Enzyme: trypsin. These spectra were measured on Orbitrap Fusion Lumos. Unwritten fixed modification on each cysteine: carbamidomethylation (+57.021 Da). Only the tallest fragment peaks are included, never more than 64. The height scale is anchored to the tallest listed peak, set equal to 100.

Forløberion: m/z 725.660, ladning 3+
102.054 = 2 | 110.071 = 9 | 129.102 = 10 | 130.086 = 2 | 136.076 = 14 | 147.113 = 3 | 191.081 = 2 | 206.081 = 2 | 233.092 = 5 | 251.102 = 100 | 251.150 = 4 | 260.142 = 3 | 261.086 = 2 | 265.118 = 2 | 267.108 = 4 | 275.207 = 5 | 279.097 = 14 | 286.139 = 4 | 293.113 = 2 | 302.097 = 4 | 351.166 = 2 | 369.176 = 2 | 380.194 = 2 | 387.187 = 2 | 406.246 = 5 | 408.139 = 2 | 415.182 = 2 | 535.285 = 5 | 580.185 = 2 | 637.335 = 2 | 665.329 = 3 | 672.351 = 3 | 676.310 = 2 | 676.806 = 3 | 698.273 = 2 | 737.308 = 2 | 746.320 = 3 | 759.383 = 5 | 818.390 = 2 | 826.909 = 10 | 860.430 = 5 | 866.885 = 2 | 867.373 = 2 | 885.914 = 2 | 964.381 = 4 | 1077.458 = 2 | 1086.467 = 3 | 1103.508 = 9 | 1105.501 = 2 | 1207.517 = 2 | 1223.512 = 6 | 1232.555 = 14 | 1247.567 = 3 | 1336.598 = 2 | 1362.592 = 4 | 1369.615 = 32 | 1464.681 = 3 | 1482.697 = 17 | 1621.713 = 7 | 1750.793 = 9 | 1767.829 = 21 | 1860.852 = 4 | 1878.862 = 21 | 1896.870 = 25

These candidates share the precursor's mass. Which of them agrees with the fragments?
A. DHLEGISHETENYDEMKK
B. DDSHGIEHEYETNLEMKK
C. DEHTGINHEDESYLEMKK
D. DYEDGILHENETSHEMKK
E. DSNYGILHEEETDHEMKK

DYEDGILHENETSHEMKK, option D.

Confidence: 99%
Peak assignments:
  102.054 E immonium
  110.071 H immonium
  129.102 y1-18
  130.086 y1-17
  136.076 Y immonium
  147.113 y1
  251.102 a2
  251.150 int LH
  260.142 int MK
  261.086 b2-18
  265.118 int YE-28
  267.108 int HE
  275.207 y2
  279.097 b2
  286.139 int DGI
  293.113 int YE
  302.097 int EDG
  380.194 y6^2
  406.246 y3
  408.139 b3
  415.182 int EDGI
  535.285 y4
  580.185 b5
  672.351 y5
  676.310 y11-18^2
  676.806 y11-18^2 isotope
  759.383 y6
  818.390 y14-17^2
  826.909 y14^2
  860.430 y7
  1103.508 y9
  1232.555 y10
  1369.615 y11
  1464.681 y12-18
  1482.697 y12
  1750.793 y15-17
  1767.829 y15
  1878.862 y16-18
  1896.870 y16